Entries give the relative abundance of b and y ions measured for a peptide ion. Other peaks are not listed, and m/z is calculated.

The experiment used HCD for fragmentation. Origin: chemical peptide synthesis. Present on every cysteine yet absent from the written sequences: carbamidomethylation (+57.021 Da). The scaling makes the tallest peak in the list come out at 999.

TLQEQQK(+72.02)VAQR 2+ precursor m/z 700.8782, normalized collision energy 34
175.119 = 999 y1
215.139 = 303 b2
303.178 = 164 y2
343.198 = 320 b3
374.215 = 657 y3
401.233 = 55 y6++
472.240 = 61 b4
473.283 = 335 y4
673.399 = 295 y5
801.458 = 255 y6
929.516 = 238 y7
1058.559 = 297 y8
1186.617 = 97 y9

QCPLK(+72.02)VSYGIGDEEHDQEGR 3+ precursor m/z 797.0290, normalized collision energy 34
175.119 = 390 y1
232.140 = 255 y2
361.183 = 91 y3
371.167 = 177 y6++
435.689 = 34 y7++
489.242 = 366 y4
500.210 = 43 y8++
557.723 = 45 y9++
586.234 = 272 y10++
604.269 = 363 y5
642.776 = 72 y11++
671.287 = 319 y12++
741.327 = 386 y6
752.819 = 182 y13++
796.335 = 408 y14++
845.869 = 241 y15++
870.370 = 186 y7
945.927 = 182 y16++
999.413 = 296 y8
1002.469 = 41 y17++
1050.995 = 140 y18++
1107.984 = 620 b19++
1114.440 = 199 y9
1171.461 = 999 y10
1284.545 = 148 y11
1341.567 = 489 y12
1504.630 = 166 y13
1591.662 = 352 y14
1690.730 = 135 y15

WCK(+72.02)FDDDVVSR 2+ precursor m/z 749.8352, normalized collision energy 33
175.119 = 115 y1
262.151 = 140 y2
361.219 = 123 y3
460.288 = 266 y4
575.315 = 259 y5
576.780 = 25 y9++
656.796 = 19 y10++
690.342 = 292 y6
805.369 = 511 y7
952.437 = 999 y8
1152.553 = 917 y9
1312.584 = 21 y10

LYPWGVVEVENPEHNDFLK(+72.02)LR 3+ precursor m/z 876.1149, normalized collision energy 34
175.119 = 358 y1
277.155 = 143 b2
288.203 = 96 y2
488.319 = 131 y3
557.804 = 242 y8++
601.403 = 102 y4
622.325 = 32 y9++
670.852 = 325 y10++
727.873 = 166 y11++
748.472 = 410 y5
792.394 = 72 y12++
841.928 = 139 y13++
863.499 = 199 y6
906.450 = 195 y14++
955.984 = 319 y15++
977.541 = 502 y7
1005.518 = 49 y16++
1034.029 = 522 y17++
1114.600 = 523 y8
1127.069 = 156 y18++
1175.595 = 101 y19++
1243.643 = 129 y9
1340.696 = 999 y10
1454.739 = 313 y11
1583.781 = 318 y12
1682.850 = 103 y13
1811.892 = 55 y14
1910.961 = 68 y15

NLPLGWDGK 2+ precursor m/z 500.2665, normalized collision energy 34
147.113 = 238 y1
204.134 = 300 y2
228.134 = 175 b2
319.161 = 105 y3
325.187 = 67 b3
386.703 = 214 y7++
505.241 = 118 y4
562.262 = 545 y5
675.346 = 314 y6
772.399 = 999 y7

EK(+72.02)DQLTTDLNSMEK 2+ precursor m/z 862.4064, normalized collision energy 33
147.113 = 146 y1
276.155 = 78 y2
330.166 = 241 b2
407.196 = 110 y3
445.193 = 77 b3
494.228 = 281 y4
502.233 = 18 b8++
573.251 = 52 b4
608.271 = 228 y5
686.336 = 57 b5
697.827 = 22 y12++
721.355 = 256 y6
787.383 = 54 b6
836.382 = 260 y7
937.430 = 411 y8
1038.477 = 999 y9
1151.561 = 424 y10
1279.620 = 122 y11
1394.647 = 379 y12

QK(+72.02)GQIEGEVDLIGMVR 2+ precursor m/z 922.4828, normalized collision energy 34
175.119 = 737 y1
274.187 = 63 y2
329.182 = 368 b2
386.203 = 588 b3
462.249 = 304 y4
514.262 = 119 b4
575.333 = 135 y5
688.417 = 522 y6
756.389 = 113 b6
803.444 = 230 y7
902.513 = 254 y8
1031.555 = 117 y9
1041.521 = 91 b9
1088.577 = 917 y10
1217.620 = 999 y11
1330.703 = 561 y12
1458.762 = 127 y13
1515.784 = 729 y14

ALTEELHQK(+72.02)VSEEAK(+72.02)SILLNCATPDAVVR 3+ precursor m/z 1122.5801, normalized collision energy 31
175.119 = 729 y1
185.128 = 108 b2
274.187 = 252 y2
373.256 = 224 y3
379.214 = 21 y7++
444.293 = 275 y4
494.748 = 27 y9++
544.261 = 24 b5
559.320 = 70 y5
656.373 = 999 y6
719.365 = 52 b12++
757.420 = 434 y7
828.457 = 187 y8
919.463 = 48 b15++
922.463 = 78 b8
965.009 = 70 y17++
988.488 = 56 y9
1019.521 = 190 b17++
1073.046 = 95 y19++
1102.531 = 12 y10
1308.679 = 43 b11
1355.197 = 15 y23++
1404.210 = 22 b24++
1437.722 = 11 b12
1566.765 = 91 b13
1837.918 = 21 b15